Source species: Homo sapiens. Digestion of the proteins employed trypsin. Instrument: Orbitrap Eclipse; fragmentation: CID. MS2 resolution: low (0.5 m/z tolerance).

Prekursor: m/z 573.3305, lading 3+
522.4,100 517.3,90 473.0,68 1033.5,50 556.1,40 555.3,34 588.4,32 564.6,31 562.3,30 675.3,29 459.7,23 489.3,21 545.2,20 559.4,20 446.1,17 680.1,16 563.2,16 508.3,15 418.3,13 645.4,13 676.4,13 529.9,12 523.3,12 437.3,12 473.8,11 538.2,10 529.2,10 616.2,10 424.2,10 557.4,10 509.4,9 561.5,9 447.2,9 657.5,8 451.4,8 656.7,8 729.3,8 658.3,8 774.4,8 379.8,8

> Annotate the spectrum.
b(8)++ at 522.4; b(2) at 517.3; b(7)++ at 473.0; y(5) at 562.3; y(6) at 675.3; a(2) at 489.3; y(5)-NH3 at 545.2; b(11)++ at 680.1; b(1) at 418.3; b(4) at 645.4; y(6) isotope at 676.4; y(4) at 447.2; y(7) at 774.4

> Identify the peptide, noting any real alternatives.
[+304.2071]-LVGALDAVLDSNAR (0.99)

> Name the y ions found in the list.
y4, y5, y6 and y7.

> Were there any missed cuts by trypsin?
Missed sites: 0.